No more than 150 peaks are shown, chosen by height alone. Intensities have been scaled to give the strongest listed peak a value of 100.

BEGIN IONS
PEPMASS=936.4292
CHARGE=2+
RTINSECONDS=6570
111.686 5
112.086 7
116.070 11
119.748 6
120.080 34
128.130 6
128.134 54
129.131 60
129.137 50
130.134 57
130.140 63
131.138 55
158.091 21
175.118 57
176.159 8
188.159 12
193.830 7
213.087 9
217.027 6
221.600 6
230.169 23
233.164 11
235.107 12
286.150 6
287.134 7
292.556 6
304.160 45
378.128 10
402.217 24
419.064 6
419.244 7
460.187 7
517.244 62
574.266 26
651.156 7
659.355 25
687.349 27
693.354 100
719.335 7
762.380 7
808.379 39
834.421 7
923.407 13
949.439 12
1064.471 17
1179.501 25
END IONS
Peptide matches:
1. (tmt)-GDDGIFDDN(deam)FIEER	0.99
Formula: C78[13C]4H119N18[15N]O31
Mass error: +0.8 ppm
Share of listed intensity explained: 87%
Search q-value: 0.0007
Protein: Sorting nexin-3 (SNX3, O60493)
Species: Homo sapiens
Peak annotations:
693.354	y5
130.140	reporter ion
517.244	b3
129.131	reporter ion
130.134	reporter ion
175.118	y1
131.138	reporter ion
128.134	reporter ion
129.137	reporter ion
304.160	y2
808.379	y6
120.080	imm. F
687.349	b5
574.266	b4
659.355	a5
1179.501	b9
402.217	b2
230.169	tag ion
158.091	y1-NH3
1064.471	b8
923.407	y7
949.439	b7
378.128	int FDD
112.086	imm. R-NH3
834.421	b6
287.134	y2-NH3
128.130	reporter ion
286.150	y2-H2O

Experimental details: In terms of species, the sample is from Homo sapiens. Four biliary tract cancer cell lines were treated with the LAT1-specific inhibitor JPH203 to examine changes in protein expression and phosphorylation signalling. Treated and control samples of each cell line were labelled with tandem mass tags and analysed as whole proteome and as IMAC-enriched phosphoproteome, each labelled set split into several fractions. The sample: strain: KKU-213; material: biliary tract cancer cells; extract: whole proteome. The proteins underwent trypsin digestion. Spectrometer: Q Exactive.